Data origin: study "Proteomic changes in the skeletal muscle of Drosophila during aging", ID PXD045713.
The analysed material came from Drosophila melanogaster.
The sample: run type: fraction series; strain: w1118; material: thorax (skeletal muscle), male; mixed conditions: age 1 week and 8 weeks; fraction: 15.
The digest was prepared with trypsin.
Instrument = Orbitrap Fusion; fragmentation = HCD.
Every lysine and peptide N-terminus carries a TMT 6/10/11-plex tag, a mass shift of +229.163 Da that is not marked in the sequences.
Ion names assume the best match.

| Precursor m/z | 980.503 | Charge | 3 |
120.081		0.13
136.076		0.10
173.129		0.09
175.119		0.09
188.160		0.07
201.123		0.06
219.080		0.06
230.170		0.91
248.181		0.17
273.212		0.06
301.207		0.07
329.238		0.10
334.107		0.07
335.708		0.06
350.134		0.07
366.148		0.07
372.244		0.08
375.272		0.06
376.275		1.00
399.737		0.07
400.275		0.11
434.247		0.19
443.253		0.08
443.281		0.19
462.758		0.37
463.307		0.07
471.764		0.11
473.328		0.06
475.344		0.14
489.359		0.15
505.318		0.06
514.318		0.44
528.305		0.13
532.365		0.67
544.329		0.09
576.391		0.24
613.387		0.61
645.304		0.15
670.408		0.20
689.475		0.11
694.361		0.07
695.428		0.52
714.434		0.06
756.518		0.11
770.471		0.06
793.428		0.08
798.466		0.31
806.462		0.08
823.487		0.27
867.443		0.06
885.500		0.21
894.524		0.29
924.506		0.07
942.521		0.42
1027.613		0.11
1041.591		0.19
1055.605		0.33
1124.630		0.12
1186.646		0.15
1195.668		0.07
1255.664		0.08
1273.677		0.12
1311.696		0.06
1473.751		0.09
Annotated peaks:
m/z 376.275: y1
m/z 475.344: y2
m/z 532.365: y3
m/z 695.428: y4
m/z 823.487: y5
m/z 894.524: y6
m/z 1041.591: y7
m/z 301.207: b1
m/z 372.244: b2
m/z 443.281: b3
m/z 514.318: b4
m/z 613.387: b5
m/z 670.408: b6
m/z 798.466: b7
m/z 885.500: b8
m/z 942.521: b9
m/z 1055.605: b10
m/z 806.462: y5-NH3
m/z 1124.630: y8-CH4SO
m/z 1195.668: y9-CH4SO
m/z 1473.751: y11-CH4SO
m/z 924.506: b9-H2O
m/z 273.212: a1
m/z 770.471: a7
m/z 1027.613: a10
m/z 173.129: int SL-CO
m/z 201.123: int SL
m/z 219.080: int AM[+15.9949]
m/z 334.107: int DAM[+15.9949]
m/z 350.134: int YDA
m/z 366.148: int AM[+15.9949]F
m/z 120.081: Imm-F
m/z 136.076: Imm-Y
m/z 230.170: intact tag
Potential peptides:
  AAAAVGQSGLM[+15.9949]SLYDAM[+15.9949]FAQYGVK - 99%
Modifications: oxidation on M11 and oxidation on M17
Monoisotopic mass: 2938.4974 Da
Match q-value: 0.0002
Protein match: Delta-1-pyrroline-5-carboxylate synthase (P5CS, Q9VNW6)
Protein's organism: Drosophila melanogaster
Observed mass: 2938.487 Da